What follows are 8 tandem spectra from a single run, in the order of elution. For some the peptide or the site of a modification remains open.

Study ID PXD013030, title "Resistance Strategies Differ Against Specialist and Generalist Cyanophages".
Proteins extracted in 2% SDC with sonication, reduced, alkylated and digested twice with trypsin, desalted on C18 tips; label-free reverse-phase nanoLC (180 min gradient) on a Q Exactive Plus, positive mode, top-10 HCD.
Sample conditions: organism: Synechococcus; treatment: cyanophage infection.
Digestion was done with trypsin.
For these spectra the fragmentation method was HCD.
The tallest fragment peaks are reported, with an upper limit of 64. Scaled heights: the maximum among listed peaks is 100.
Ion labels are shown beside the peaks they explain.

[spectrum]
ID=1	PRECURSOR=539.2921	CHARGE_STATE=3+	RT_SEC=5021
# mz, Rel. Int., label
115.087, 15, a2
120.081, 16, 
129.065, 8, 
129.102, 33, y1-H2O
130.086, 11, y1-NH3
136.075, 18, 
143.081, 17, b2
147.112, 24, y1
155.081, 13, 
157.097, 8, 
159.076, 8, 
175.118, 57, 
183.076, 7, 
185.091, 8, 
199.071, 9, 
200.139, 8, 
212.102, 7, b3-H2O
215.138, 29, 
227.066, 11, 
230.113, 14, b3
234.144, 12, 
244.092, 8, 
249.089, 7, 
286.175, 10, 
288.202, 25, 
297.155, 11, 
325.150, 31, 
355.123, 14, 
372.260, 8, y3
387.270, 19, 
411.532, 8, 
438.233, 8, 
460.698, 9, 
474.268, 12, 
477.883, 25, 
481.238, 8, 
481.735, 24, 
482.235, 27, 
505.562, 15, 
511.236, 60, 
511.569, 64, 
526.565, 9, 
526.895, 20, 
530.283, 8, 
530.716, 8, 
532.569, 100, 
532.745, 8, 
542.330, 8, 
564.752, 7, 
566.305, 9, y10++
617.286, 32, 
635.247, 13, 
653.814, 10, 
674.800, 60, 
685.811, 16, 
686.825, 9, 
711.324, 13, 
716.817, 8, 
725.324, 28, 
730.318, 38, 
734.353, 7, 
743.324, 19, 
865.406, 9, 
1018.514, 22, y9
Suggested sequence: AASAALITN[Deamidated]TNSQPKK
Conf.: 35%
Next best: AASAALITNTN[Deamidated]SQPKK (35%); AASAALITNTNSQ[Deamidated]PKK (10%)
The site of the modification is ambiguous.

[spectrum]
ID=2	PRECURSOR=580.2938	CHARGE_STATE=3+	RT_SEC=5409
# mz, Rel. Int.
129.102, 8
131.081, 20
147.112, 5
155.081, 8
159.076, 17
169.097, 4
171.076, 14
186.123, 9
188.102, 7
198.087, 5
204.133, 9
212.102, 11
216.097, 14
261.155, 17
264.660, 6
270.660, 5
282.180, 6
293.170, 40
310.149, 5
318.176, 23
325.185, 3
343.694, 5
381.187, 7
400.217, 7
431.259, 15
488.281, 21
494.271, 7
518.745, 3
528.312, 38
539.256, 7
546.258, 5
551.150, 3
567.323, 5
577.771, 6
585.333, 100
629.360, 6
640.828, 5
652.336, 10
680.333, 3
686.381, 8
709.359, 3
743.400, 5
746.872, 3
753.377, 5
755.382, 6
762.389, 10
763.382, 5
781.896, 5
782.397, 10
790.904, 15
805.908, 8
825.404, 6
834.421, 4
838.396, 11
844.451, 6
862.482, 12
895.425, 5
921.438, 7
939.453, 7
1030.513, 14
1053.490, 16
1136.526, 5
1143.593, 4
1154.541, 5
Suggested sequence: unassigned

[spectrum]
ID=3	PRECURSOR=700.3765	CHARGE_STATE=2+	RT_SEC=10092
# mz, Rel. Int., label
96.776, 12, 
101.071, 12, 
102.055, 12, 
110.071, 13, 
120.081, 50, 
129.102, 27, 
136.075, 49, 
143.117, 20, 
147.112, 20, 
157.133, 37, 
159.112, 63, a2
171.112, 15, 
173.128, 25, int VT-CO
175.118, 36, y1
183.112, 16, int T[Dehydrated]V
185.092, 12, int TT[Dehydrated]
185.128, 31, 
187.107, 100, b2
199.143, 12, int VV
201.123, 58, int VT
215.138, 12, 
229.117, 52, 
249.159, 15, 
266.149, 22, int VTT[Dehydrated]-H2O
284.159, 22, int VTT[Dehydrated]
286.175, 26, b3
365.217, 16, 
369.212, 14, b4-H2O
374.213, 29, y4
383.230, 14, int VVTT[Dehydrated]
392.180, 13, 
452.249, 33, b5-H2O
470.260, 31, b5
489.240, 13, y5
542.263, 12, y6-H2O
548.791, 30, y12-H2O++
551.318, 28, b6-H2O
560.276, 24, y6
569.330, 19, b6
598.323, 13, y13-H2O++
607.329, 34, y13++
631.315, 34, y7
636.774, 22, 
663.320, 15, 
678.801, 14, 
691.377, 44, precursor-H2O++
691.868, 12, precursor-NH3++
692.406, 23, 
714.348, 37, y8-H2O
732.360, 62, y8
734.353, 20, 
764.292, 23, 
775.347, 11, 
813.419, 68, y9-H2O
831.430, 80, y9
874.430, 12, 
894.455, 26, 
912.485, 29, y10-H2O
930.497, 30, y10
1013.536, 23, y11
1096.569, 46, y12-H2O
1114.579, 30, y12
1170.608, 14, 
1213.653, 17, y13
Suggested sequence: SVVTT[Dehydrated]VVTAADAAGR
Conf.: 85%
Next best: -

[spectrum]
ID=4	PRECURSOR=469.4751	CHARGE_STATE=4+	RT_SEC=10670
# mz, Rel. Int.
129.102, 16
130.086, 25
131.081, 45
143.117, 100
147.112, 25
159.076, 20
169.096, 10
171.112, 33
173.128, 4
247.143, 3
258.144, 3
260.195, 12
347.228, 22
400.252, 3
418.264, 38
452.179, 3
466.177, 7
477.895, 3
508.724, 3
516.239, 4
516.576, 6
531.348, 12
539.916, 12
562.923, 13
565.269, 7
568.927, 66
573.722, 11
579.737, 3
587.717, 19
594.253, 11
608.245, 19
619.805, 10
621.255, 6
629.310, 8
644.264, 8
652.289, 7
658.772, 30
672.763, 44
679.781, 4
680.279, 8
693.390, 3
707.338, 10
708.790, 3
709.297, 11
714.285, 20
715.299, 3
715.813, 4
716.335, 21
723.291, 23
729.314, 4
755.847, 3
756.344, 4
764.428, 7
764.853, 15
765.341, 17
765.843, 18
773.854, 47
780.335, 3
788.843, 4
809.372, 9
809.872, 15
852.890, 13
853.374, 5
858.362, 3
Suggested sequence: unidentified

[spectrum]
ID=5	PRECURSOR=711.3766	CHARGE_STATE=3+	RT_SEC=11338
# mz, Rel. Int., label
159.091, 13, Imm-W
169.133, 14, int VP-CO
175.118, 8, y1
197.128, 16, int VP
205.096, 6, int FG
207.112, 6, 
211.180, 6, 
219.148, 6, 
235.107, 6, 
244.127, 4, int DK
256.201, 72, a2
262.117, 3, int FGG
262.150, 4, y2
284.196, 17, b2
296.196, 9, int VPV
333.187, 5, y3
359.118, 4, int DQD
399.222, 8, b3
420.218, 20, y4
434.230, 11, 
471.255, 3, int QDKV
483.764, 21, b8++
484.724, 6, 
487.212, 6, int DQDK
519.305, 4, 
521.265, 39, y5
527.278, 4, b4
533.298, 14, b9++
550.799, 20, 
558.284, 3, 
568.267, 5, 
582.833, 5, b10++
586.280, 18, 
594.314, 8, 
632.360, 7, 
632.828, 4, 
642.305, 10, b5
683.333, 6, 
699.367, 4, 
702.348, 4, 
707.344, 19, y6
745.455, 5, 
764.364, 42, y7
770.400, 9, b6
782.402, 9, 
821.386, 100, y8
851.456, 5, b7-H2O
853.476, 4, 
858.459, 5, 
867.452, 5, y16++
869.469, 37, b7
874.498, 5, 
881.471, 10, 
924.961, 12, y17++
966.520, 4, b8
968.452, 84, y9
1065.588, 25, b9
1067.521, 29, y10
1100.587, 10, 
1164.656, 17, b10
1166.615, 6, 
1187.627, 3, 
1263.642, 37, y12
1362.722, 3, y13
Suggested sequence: [Carbamidomethyl]-LIDQDKVPVVFGGWTSASR
Conf.: 55%
Next best: -

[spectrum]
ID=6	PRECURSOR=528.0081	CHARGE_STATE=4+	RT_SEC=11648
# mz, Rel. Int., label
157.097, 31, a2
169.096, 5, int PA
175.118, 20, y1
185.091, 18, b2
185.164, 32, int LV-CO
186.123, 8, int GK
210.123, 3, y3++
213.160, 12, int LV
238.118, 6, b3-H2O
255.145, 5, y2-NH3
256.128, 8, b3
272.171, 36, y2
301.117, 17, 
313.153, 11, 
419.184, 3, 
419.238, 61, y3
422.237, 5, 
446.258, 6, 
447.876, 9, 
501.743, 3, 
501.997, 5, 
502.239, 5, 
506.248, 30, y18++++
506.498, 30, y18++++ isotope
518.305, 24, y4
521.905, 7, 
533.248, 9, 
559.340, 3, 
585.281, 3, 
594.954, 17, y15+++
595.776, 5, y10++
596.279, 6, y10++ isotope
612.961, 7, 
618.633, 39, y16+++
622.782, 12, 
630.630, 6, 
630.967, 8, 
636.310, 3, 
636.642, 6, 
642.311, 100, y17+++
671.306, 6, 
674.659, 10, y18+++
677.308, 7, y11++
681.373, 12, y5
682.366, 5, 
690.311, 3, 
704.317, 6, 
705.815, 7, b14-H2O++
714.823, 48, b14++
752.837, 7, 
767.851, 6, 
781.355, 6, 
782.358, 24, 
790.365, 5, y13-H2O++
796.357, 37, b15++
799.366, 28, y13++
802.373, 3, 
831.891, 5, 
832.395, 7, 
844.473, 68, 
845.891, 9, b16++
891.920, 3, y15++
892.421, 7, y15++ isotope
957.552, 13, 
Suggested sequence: SPAAGKPFYLVGSDYVFPR plus a calcium ion in place of two protons (+37.947 Da), site not determined
Conf.: 90%
Next best: -

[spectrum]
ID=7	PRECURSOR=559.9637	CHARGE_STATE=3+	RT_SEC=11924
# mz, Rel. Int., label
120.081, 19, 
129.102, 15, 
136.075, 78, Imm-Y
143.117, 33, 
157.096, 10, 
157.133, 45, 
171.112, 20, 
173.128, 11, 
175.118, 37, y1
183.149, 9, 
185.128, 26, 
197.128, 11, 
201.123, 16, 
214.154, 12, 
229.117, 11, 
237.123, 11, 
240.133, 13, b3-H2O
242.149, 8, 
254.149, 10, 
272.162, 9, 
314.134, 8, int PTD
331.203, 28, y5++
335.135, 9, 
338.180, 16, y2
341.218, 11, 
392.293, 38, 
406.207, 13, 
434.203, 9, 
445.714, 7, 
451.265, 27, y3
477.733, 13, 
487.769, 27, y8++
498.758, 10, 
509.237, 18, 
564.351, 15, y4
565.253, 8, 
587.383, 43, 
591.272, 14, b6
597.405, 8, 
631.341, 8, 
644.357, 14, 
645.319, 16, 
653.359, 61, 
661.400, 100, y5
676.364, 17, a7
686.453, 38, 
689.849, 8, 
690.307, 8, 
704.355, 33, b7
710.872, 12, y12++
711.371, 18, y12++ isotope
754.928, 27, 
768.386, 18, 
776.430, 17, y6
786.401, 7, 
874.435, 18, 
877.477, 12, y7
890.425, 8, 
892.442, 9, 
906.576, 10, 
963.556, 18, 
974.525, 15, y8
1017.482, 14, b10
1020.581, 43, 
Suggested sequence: GSLDPVIPTDPLIYR + a sodium ion in place of a proton (+21.982 Da) (site open)
Conf.: 90%
Next best: -

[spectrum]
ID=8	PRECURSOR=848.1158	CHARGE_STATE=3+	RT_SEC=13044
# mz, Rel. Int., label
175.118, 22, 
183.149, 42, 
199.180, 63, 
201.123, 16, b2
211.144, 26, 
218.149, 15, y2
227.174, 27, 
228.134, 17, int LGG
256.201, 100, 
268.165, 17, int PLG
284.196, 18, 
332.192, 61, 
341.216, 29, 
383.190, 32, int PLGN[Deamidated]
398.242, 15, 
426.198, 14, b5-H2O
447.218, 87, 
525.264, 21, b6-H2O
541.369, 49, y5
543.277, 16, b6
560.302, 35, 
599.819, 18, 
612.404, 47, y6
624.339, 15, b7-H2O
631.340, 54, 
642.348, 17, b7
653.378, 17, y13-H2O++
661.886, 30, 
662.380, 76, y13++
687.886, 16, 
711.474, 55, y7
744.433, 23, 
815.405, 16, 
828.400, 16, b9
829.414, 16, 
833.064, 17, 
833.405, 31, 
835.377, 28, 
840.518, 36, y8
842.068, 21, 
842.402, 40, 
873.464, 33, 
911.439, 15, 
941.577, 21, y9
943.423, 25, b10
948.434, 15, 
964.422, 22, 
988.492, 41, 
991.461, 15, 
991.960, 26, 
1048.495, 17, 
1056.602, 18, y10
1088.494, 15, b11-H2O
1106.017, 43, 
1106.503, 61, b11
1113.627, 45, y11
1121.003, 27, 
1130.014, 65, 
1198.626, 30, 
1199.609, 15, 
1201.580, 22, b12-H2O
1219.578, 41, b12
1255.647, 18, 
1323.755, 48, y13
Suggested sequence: SLGGEVVGEDYLPLGN[Deamidated]TEVAPIIAK
Conf.: 98%
Next best: -